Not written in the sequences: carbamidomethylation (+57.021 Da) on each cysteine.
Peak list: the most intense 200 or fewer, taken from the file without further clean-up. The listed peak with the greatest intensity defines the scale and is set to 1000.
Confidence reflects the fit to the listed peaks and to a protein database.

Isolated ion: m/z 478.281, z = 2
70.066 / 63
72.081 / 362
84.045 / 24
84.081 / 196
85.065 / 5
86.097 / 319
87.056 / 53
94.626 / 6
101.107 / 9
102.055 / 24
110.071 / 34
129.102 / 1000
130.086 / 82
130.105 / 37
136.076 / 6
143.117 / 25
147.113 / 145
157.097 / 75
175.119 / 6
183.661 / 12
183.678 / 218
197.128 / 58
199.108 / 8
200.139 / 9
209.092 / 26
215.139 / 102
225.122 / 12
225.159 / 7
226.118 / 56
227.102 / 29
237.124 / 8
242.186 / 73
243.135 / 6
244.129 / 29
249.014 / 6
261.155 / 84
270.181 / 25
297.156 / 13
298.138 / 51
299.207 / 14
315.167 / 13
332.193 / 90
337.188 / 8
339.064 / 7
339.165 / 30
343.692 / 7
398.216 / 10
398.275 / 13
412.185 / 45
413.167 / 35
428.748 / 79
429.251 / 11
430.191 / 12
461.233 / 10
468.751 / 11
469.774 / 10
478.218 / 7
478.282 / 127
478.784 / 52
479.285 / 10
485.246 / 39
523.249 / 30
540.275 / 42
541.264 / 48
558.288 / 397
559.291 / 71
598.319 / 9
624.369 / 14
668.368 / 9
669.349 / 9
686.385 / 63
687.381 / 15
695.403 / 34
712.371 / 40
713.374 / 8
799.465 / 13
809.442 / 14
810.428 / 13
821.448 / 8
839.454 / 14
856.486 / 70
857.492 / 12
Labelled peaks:
129.10	a2
558.29	y5
72.08	imm. V
86.10	imm. L/I
84.08	imm. K-NH3
147.11	y1
478.28	precursor++
332.19	y3
261.16	y2
130.09	y1-NH3
428.75	y8++
157.10	b2
242.19	a3
559.29	y5 isotope
856.49	y8
70.07	imm. P
686.39	y6
87.06	imm. N
478.78	precursor++ isotope
298.14	int(PEA)
541.26	y5-NH3
412.19	int(PEAN)
540.28	y5-H2O
130.11	a2 isotope
695.40	b7
227.10	int(PE)
244.13	y2-NH3
209.09	int(PE-H2O)
270.18	b3
84.05	imm. E-H2O
102.06	imm. E
299.21	int(GLK)
839.45	y8-NH3
624.37	b6
809.44	b8
398.28	b4
315.17	y3-NH3
799.47	y7
857.49	y8 isotope
429.25	y8++ isotope
461.23	y4
479.29	precursor++ 2nd isotope
668.37	y6-H2O
669.35	y6-NH3
101.11	imm. K
199.11	int(PE-CO)
343.69	y6++
Plausible peptides:
- VGLKPEANK [very high]
Modifications: none
Calculated monoisotopic mass: 954.5498 Da
Intensity explained: 82%
Species: Homo sapiens

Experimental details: Origin (species): Homo sapiens. The sample: material: high-grade serous ovarian tumour tissue; clinical group: high-grade serous ovarian cancer. The peptides result from digestion with trypsin. The data were collected using HCD fragmentation.